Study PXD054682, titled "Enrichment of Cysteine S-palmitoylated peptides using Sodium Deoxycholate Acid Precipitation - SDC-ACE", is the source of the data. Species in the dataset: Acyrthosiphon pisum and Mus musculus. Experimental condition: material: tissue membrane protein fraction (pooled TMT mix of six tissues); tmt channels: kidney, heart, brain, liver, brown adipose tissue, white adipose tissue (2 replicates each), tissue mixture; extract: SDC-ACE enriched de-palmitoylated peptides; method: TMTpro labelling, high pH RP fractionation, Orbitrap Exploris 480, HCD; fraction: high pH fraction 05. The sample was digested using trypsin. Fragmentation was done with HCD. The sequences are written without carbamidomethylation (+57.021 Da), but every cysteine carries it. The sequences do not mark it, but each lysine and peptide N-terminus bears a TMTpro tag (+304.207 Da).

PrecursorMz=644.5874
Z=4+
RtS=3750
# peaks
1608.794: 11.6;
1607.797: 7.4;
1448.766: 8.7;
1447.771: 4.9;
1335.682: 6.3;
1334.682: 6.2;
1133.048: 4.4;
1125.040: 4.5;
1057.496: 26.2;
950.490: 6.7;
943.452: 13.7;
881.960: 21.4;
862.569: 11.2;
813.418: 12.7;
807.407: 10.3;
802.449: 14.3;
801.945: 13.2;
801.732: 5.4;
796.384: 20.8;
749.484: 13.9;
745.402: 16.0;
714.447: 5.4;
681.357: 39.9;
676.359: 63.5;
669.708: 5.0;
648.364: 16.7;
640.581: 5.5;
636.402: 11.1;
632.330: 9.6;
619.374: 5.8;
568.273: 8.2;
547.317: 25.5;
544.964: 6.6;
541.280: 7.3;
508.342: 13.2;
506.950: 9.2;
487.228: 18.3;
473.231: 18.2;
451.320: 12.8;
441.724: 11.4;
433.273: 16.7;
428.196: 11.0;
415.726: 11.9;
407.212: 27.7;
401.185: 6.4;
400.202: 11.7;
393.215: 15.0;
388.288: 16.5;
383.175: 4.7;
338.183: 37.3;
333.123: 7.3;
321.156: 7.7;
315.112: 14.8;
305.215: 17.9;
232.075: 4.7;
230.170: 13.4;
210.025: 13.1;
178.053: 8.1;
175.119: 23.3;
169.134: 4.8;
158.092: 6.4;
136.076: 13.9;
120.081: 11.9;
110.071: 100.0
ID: QNEHCLKNFDLTEYR
Conf.: high
PTMs: only the fixed ones | Molecular formula: C100[13C]14H177N27[15N]4O34S | Monoisotopic mass: 2574.3146 Da | Precursor mass error: +2.3 ppm | Matched intensity: 64% | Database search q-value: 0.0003 | Source protein: Unconventional myosin-Vb (Myo5b, P21271) | Location: 1547-1561 | Protein's organism: Mus musculus
Peak annotations:
m/z 175.12: y1
m/z 338.18: y2
m/z 568.27: y4
m/z 681.36: y5
m/z 796.38: y6
m/z 943.45: y7
m/z 1057.50: y8
m/z 745.40: y9 2+
m/z 801.95: y10 2+
m/z 881.96: y11 2+
m/z 950.49: y12 2+
m/z 433.27: b1
m/z 547.32: b2
m/z 676.36: b3
m/z 813.42: b4
m/z 407.21: b4 2+
m/z 487.23: b5 2+
m/z 506.95: b7 3+
m/z 544.96: b8 3+
m/z 632.33: b10 3+
m/z 158.09: y1-NH3
m/z 321.16: y2-NH3
m/z 648.36: a3
m/z 110.07: imm(H)
m/z 120.08: imm(F)
m/z 136.08: imm(Y)
m/z 305.22: cleaved tag
m/z 802.45: y10 2+ M+1